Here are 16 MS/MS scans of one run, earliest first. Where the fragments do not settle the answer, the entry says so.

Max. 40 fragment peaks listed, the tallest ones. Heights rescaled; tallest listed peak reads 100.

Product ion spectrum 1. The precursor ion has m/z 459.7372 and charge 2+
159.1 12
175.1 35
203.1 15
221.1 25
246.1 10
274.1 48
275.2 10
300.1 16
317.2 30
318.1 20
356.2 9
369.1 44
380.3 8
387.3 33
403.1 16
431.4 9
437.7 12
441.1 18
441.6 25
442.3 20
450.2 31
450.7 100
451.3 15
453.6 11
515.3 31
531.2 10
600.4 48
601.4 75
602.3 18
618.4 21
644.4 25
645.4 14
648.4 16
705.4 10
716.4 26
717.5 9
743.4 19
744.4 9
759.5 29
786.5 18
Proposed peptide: TGDEQLVR picked at isotope +1 [0.99]
Backbone bonds with an ion: 5 of 7
Matched peaks:
159.1  b2
175.1  y1
246.1  a3
274.1  b3 or y2
380.3  y6^2+
387.3  y3
403.1  b4
450.2  parent-H2O^2+
515.3  y4
531.2  b5
644.4  y5
743.4  b7
744.4  b7 13C
759.5  y6

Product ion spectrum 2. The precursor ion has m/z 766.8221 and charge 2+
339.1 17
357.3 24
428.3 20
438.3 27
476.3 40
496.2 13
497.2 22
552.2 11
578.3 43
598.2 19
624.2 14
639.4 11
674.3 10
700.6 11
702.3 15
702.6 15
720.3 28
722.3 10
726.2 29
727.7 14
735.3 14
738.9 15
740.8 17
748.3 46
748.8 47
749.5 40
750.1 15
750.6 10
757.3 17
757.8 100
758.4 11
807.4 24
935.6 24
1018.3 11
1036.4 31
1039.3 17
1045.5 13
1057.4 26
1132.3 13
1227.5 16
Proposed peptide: [+27.9949]-MAEHTQSEDVAMR [0.80]; alternatively anything else [0.20]
Matched peaks:
476.3  y4
497.2  b4
578.3  y10-H2O^2+
598.2  b5
720.3  y6
726.2  b6
757.8  parent-H2O^2+
807.4  y7
1036.4  y9
1057.4  b9
1227.5  b11

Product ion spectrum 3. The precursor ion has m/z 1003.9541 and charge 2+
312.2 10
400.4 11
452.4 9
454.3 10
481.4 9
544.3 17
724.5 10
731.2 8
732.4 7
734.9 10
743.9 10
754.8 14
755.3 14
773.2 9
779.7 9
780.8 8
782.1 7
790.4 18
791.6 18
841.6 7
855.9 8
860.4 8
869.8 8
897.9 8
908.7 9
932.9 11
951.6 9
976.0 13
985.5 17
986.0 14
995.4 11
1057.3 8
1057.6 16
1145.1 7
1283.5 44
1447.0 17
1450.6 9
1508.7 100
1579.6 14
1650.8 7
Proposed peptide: ADAVAAPQPEGSGGAM[+15.9949]EAFSK [0.90]
Mass error: -5.7 ppm
Backbone bonds with an ion: 6 of 20
Matched peaks:
400.4  a5
452.4  y4
481.4  b6-H2O
724.5  b8
754.8  y15^2+
790.4  y16^2+
1057.6  y11
1283.5  y13
1508.7  y15
1579.6  y16
1650.8  y17

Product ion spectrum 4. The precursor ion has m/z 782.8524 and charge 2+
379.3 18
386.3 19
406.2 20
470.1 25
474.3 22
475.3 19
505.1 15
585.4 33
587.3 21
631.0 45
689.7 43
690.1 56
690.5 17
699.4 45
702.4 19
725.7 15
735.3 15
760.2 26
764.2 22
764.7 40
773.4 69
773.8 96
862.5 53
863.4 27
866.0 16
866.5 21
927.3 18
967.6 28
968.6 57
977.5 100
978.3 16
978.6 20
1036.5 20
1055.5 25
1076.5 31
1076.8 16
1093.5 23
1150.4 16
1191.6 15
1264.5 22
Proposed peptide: LGDSDVDYNYQFK picked at isotope +1 [0.99]
Backbone bonds with an ion: 6 of 12
Matched peaks:
585.4  y4
587.3  b6
699.4  y5
702.4  b7
773.8  parent-H2O^2+
862.5  y6
863.4  y6 13C
977.5  y7
1076.5  y8
1191.6  y9

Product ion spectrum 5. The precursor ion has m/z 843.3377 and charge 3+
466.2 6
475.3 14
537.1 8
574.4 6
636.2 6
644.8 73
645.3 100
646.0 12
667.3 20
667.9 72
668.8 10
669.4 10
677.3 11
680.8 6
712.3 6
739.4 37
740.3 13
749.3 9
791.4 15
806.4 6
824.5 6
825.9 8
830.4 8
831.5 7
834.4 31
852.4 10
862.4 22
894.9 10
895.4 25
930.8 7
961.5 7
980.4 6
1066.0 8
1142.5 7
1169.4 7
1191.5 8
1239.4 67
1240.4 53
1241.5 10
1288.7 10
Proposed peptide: GQEMC[+57.0215]DHYM[+15.9949]APPNQLAMAC[+57.0215]MR picked at isotope +1 [0.55]; alternatively GQEM[+15.9949]C[+57.0215]DHYMAPPNQLAMAC[+57.0215]MR picked at isotope +1 [0.40]
The site of the modification is ambiguous.
Matched peaks, taking the likeliest candidate:
466.2  y3
537.1  y4
645.3  y11^2+
739.4  y6
740.3  y6 13C
834.4  y7-H2O
852.4  y7
894.9  b15^2+
961.5  y16^2+
980.4  y8
1191.5  y10
1239.4  b10
1240.4  b10 13C
1288.7  y11

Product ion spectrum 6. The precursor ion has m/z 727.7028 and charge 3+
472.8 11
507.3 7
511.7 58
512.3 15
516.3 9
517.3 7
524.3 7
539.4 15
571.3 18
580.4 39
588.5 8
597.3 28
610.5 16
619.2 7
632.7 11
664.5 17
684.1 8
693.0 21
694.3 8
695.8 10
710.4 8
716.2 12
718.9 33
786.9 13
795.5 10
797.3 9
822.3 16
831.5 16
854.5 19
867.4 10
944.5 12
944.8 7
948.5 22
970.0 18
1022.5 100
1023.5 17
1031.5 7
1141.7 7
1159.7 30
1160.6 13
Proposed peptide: GGGPQHLALLSQPAGSIN[+0.9840]GSYR [0.85]; alternatively anything else [0.15]
Mass error: -5.0 ppm
Backbone bonds with an ion: 8 of 21
Matched peaks:
472.8  b10^2+
507.3  b11-H2O^2+
511.7  y10^2+
516.3  b6-H2O or b11^2+
580.4  b12^2+
597.3  y5
619.2  y12^2+
664.5  b14^2+
693.0  b15^2+
710.4  y6
797.3  y7
831.5  b9
854.5  y8
944.5  b10
1022.5  y10
1023.5  y10 13C
1031.5  b11
1141.7  b12-H2O
1159.7  b12
1160.6  b12 13C

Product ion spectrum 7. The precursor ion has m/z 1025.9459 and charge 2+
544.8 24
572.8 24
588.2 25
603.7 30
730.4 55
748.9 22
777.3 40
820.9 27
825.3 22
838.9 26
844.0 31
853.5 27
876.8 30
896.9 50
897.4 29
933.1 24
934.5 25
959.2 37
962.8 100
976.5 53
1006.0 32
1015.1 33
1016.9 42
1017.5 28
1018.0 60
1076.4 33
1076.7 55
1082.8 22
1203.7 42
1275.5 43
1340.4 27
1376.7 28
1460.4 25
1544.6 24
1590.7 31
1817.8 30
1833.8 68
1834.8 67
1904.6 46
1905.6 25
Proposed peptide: [+27.9949]-VMSGNASSGRPMAWEEDAK [0.85]; alternatively anything else [0.15]
Mass error: -5.4 ppm
Backbone bonds with an ion: 12 of 18
Matched peaks:
588.2  b6
777.3  y6
825.3  y15^2+
853.5  y16^2+
896.9  y17^2+
962.8  y18^2+
1016.9  parent-H2O^2+
1076.7  y9
1203.7  b12
1376.7  y12
1460.4  b14
1833.8  b17
1834.8  b17 13C
1904.6  b18
1905.6  b18 13C

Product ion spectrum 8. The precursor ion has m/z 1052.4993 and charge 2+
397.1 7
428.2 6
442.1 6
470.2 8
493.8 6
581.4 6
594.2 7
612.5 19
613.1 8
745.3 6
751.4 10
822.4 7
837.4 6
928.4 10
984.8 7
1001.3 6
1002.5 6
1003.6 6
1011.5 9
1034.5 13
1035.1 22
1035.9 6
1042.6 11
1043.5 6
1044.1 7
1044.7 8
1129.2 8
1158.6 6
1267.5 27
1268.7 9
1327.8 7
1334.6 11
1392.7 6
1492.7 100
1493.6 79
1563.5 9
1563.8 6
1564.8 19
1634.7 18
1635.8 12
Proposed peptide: LADAVAAPQPEGSGGAMEAFSK [0.90]
Mass error: -4.9 ppm
Backbone bonds with an ion: 6 of 21
Matched peaks:
442.1  a5
470.2  b5
581.4  y5
594.2  b7-H2O
612.5  b7
822.4  y8-H2O
837.4  b9
1267.5  y13
1392.7  b16
1492.7  y15
1493.6  y15 13C
1563.5  y16
1634.7  y17
1635.8  y17 13C

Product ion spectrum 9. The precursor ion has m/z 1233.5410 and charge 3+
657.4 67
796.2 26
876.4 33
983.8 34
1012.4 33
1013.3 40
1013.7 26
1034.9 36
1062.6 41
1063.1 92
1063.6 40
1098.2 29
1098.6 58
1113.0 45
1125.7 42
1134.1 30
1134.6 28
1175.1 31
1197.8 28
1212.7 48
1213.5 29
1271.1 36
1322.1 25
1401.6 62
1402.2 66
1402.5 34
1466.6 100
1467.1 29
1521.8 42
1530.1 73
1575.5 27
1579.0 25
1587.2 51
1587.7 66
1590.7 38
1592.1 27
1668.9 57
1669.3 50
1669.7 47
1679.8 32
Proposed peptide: ASGFYNGAEC[+57.0215]TC[+57.0215]NAAGTC[+57.0215]QSAGHISIIQN[+0.9840]GWAPAR [0.50]; alternatively ASGFYNGAEC[+57.0215]TC[+57.0215]NAAGTC[+57.0215]Q[+0.9840]SAGHISIIQNGWAPAR [0.25]; alternatively ASGFYNGAEC[+57.0215]TC[+57.0215]N[+0.9840]AAGTC[+57.0215]QSAGHISIIQNGWAPAR [0.05]; alternatively anything else [0.20]
The site of the modification is ambiguous.
Matched peaks, taking the likeliest candidate:
657.4  y6
983.8  y18^2+
1013.3  y9
1034.9  y19^2+
1063.1  y20^2+
1098.6  y21^2+
1113.0  y31^3+
1134.1  y22^2+
1271.1  y24^2+
1322.1  y25^2+
1401.6  y26^2+
1466.6  y27^2+
1521.8  b29^2+
1530.1  y29^2+
1587.2  y30^2+
1592.1  y15
1668.9  y31^2+

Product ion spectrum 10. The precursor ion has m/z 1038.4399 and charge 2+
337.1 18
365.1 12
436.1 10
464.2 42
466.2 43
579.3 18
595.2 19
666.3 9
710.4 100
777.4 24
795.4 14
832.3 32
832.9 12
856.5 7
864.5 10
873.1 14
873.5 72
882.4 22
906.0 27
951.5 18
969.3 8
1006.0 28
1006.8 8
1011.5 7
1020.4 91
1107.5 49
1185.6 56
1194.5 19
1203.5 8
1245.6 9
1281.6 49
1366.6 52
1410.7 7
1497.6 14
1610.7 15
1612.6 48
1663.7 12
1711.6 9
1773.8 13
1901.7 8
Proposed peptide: TYFPDDC[+57.0215]IDQTEAWGTR picked at isotope +1 [0.45]; alternatively anything else [0.55]
Matched peaks:
832.3  y14^2+
906.0  y15^2+
1663.7  y14

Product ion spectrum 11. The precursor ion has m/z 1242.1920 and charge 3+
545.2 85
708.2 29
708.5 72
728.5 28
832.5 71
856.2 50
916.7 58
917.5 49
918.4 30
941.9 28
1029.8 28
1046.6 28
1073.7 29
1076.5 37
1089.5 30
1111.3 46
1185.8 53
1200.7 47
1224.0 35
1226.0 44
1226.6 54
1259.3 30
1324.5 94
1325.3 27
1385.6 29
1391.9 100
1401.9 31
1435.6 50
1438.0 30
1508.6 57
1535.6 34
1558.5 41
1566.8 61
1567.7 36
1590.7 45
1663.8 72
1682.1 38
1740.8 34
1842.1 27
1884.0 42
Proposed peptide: DVTAPVADTAGDEPNESDM[+15.9949]EPLEPQDEFYPSGER picked at isotope +1 [0.55]; alternatively anything else [0.45]
Matched peaks:
545.2  y5
708.5  y6
832.5  y14^2+
1200.7  b23^2+
1324.5  y11
1391.9  y24^2+
1508.6  b28^2+
1535.6  y27^2+
1566.8  y13
1567.7  y13 13C
1663.8  y14
1682.1  b31^2+

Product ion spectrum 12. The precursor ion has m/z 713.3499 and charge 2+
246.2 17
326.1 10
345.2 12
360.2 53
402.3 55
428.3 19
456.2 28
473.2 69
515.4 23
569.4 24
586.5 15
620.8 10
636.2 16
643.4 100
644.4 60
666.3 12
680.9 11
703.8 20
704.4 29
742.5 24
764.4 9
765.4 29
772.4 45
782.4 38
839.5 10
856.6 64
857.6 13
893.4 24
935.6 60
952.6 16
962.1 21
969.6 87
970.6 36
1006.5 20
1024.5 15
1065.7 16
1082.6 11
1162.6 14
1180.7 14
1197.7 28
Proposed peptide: EVDFYQELGVAR [0.99]
Mass error: -5.9 ppm
Backbone bonds with an ion: 9 of 11
Matched peaks:
246.2  y2
326.1  b3-H2O
345.2  y3
402.3  y4
473.2  b4-H2O
515.4  y5
636.2  b5-H2O
644.4  y6
704.4  parent-H2O^2+
764.4  b6-H2O
765.4  b6-NH3
772.4  y7
782.4  b6
893.4  b7-H2O
935.6  y8
1006.5  b8-H2O
1024.5  b8
1082.6  y9
1162.6  b10-H2O
1180.7  b10
1197.7  y10

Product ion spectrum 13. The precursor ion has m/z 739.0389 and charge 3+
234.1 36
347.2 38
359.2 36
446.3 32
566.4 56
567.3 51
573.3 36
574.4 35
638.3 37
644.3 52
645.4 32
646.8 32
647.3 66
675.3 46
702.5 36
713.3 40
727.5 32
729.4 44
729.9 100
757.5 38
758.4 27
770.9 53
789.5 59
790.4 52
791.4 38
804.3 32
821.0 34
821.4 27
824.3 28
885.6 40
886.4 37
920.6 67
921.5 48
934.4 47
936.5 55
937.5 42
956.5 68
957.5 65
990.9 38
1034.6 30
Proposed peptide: LMQEATFVNQNFSQQVLSK picked at isotope +3 [0.95]
Backbone bonds with an ion: 10 of 18
Matched peaks:
234.1  y2
347.2  y3
446.3  y4
573.3  b5
646.8  y11^2+
702.5  y6
789.5  y7
821.4  b7
920.6  y16^2+ or b8
936.5  y8
937.5  y8 13C
1034.6  b9

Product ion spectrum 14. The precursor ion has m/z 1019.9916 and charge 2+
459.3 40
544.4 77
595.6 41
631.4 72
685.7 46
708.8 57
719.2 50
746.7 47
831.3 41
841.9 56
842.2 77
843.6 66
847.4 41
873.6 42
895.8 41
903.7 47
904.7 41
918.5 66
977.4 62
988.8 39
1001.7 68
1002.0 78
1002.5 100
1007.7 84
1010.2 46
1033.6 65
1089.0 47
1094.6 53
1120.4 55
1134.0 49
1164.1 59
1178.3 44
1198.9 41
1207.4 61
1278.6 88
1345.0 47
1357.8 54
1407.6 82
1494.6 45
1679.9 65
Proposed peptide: EIM[+15.9949]LQEASSC[+57.0215]ELSALVNK picked at isotope +1 [0.90]
Backbone bonds with an ion: 6 of 17
Matched peaks:
544.4  y5
631.4  y6 or b5
831.3  b7
873.6  y8
918.5  b8
1010.2  parent-H2O^2+
1033.6  y9
1120.4  y10
1207.4  y11
1278.6  y12
1407.6  y13 or b12
1494.6  b13

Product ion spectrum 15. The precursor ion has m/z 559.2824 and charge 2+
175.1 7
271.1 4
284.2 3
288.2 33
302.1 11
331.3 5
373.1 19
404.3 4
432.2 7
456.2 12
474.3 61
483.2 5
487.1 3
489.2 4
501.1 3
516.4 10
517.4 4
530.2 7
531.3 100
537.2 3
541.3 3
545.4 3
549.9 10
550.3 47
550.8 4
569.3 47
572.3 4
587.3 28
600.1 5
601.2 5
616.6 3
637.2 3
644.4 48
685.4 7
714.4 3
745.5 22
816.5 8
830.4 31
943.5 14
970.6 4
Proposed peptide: [+27.9949]-GSEATIGWLR [0.85]; alternatively anything else [0.15]
Mass error: -5.5 ppm
Backbone bonds with an ion: 7 of 9
Matched peaks:
175.1  y1
271.1  y2-NH3
284.2  b3-H2O
288.2  y2
302.1  b3
373.1  b4
456.2  b5-H2O
474.3  y3
531.3  y4
550.3  parent-H2O^2+
569.3  b6-H2O
587.3  b6
644.4  y5
745.5  y6
816.5  y7
830.4  b8
943.5  b9

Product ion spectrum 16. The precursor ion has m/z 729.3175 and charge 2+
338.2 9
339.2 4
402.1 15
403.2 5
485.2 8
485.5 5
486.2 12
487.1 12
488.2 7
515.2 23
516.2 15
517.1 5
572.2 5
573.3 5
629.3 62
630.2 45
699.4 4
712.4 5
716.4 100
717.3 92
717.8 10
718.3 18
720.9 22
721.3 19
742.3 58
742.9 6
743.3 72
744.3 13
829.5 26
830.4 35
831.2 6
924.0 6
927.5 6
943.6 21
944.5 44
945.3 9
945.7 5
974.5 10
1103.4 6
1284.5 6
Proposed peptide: C[+39.9949]EEINISGSFYR [0.70]; alternatively anything else [0.30]
Matched peaks:
338.2  y2
402.1  b3
403.2  b3 13C
485.2  y3
515.2  b4
572.2  y4
629.3  y5
699.4  y6-NH3
716.4  y6
742.3  b6
829.5  y7
943.6  y8
1103.4  b10-NH3

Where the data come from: Sample: Prymnesium parvum. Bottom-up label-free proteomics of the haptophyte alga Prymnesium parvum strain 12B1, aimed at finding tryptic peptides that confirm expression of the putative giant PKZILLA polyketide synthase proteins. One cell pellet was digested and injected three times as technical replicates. The sample: strain: 12B1; material: lyophilized cell pellet; extract: tryptic peptides (urea/SDS lysate). The protease here was trypsin. Instrument = Orbitrap Fusion; fragmentation = CID. Low-resolution MS/MS; allow 0.5 m/z on fragment masses.